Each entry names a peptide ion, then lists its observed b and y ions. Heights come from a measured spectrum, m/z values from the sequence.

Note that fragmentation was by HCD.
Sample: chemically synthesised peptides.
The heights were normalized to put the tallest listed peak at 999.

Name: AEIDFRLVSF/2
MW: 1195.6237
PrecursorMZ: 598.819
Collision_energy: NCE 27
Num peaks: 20
166.086 420 y1
201.087 919 b2
253.118 999 y2
314.171 80 b3
352.187 30 y3
366.687 30 b6^2
423.229 50 b7^2
429.198 50 b4
465.271 10 y4
472.764 30 b8^2
498.779 110 y8^2
621.372 100 y5
732.367 80 b6
768.440 350 y6
845.452 180 b7
883.467 729 y7
944.520 619 b8
996.551 649 y8
1031.552 140 b9
1125.594 20 y9

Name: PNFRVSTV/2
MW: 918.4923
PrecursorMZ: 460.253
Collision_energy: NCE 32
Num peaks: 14
118.086 130 y1
212.103 180 b2
219.134 120 y2
258.140 40 b4^2
307.674 30 b5^2
351.190 80 b6^2
401.714 40 b7^2
515.273 80 b4
561.336 80 y5
614.341 40 b5
701.373 130 b6
708.404 440 y6
802.421 90 b7
822.447 999 y7

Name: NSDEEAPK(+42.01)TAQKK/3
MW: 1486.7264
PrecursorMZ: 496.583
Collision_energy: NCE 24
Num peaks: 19
147.113 20 y1
202.082 240 b2
275.208 10 y2
317.109 20 b3
403.266 10 y3
421.758 320 y7^2
446.152 20 b4
457.277 310 y8^2
474.303 30 y4
521.798 310 y9^2
575.194 20 b5
575.351 60 y5
586.320 390 y10^2
643.833 999 y11^2
646.231 20 b6
687.349 559 y12^2
745.457 20 y6
842.509 140 y7
913.547 30 y8

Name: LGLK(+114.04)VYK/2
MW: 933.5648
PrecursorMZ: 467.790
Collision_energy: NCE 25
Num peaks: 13
147.113 320 y1
171.113 210 b2
284.197 50 b3
310.176 320 y2
382.737 280 y5^2
409.245 230 y3
411.248 160 y6^2
526.335 140 b4
625.403 220 b5
651.382 390 y4
764.466 330 y5
788.466 230 b6
821.488 999 y6

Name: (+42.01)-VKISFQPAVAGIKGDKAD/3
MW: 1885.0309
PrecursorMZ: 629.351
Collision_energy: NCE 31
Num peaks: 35
134.045 30 y1
205.082 110 y2
270.181 290 b2
317.164 30 y6^2
333.177 80 y3
373.216 190 b6^2
373.706 70 y7^2
383.265 539 b3
402.217 60 y8^2
421.742 190 b7^2
437.735 170 y9^2
457.261 190 b8^2
470.297 140 b4
487.269 100 y10^2
505.225 230 y5
506.795 80 b9^2
522.788 30 y11^2
571.314 999 y12^2
617.366 80 b5
633.320 290 y6
635.344 100 y13^2
708.878 170 y14^2
745.424 310 b6
746.404 150 y7
752.394 829 y15^2
803.426 390 y8
808.936 529 y16^2
841.485 110 b16^2
842.477 30 b7
872.983 90 y17^2
874.463 649 y9
913.514 150 b8
973.531 270 y10
1044.568 100 y11
1141.621 849 y12

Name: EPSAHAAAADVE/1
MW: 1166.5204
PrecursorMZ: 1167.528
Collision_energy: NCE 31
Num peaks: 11
522.231 540 b5
575.267 999 y6
593.268 646 b6
646.304 917 y7
664.305 564 b7
735.342 599 b8
783.363 259 y8
806.379 329 b9
854.400 188 y9
921.406 576 b10
1020.474 282 b11

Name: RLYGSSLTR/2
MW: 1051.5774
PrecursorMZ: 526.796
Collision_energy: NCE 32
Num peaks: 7
175.119 999 y1
620.336 285 y6
664.341 571 b6
777.425 571 b7
783.400 714 y7
878.473 428 b8
896.484 714 y8

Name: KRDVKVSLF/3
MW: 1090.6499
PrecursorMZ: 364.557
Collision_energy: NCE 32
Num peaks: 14
166.086 999 y1
200.619 10 b3^2
279.170 20 y2
285.203 40 b2
314.200 110 b5^2
346.721 50 y6^2
363.735 70 b6^2
400.230 150 b3
407.251 150 b7^2
463.793 50 b8^2
499.299 300 b4
627.394 290 b5
726.462 70 b6
813.494 30 b7

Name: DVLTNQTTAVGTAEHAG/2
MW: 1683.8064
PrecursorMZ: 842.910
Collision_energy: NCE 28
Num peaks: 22
215.103 529 b2
284.135 200 y3
328.187 360 b3
413.178 60 y4
429.234 300 b4
484.215 180 y5
543.277 110 b5
585.263 150 y6
642.284 999 y7
671.336 200 b6
679.321 110 y14^2
735.863 110 y15^2
741.353 500 y8
772.384 100 b7
805.394 70 b16^2
812.390 430 y9
913.437 450 y10
944.468 90 b9
1014.485 579 y11
1142.544 210 y12
1256.587 230 y13
1357.634 160 y14

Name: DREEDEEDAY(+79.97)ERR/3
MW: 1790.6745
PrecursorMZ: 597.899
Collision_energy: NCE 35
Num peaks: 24
166.114 420 y2^2
175.119 280 y1
230.635 150 y3^2
331.220 40 y2
352.150 80 y4^2
387.668 999 y5^2
401.178 30 b3
445.182 230 y6^2
460.263 40 y3
509.703 230 y7^2
530.221 180 b4
574.224 220 y8^2
631.738 90 y9^2
645.247 659 b5
696.259 100 y10^2
703.292 150 y4
760.780 150 y11^2
774.290 430 b6
809.289 80 b12^2
889.356 100 y6
903.333 220 b7
1018.360 450 b8
1089.397 30 b9
1461.469 30 b11